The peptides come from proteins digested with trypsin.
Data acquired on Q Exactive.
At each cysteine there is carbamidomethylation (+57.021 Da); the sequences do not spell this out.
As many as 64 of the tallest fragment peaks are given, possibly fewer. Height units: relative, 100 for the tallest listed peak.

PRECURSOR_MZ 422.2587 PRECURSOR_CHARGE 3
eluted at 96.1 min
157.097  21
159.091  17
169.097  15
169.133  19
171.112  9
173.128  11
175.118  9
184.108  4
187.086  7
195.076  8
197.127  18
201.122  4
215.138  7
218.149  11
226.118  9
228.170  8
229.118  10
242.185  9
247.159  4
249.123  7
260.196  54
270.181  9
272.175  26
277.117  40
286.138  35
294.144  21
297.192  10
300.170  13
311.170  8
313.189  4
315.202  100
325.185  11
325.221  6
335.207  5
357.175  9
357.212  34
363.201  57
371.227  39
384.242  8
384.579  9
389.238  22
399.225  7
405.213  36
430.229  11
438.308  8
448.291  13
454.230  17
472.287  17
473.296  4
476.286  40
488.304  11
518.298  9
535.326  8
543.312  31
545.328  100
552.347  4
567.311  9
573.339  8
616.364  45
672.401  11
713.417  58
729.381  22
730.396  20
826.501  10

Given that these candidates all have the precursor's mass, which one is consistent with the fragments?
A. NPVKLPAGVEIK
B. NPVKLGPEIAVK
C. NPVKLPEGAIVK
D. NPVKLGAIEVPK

A = NPVKLPAGVEIK. Matched b and y ion counts: 10 for A, 5 for B, 6 for C and 5 for D.

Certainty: confident
Fragment matches: a2 (184.108), b2-NH3 (195.076), int. PAG (226.118), y2-H2O (242.185), y2 (260.196), int. GVE (286.138), b3-NH3 (294.144), y6-NH3++ (300.170), b3 (311.170), int. PAGV (325.185), int. PVK (325.221), int. AGVE (357.175), y7++ (357.212), y3-H2O (371.227), y11+++ (384.242), y11+++ M+1 (384.579), y3 (389.238), int. GVEI (399.225), int. PVKL (438.308), int. PAGVE (454.230), y4 (488.304), b5-NH3 (535.326), y5 (545.328), b5 (552.347), int. PAGVEI (567.311), y6 (616.364), y7 (713.417), y8 (826.501)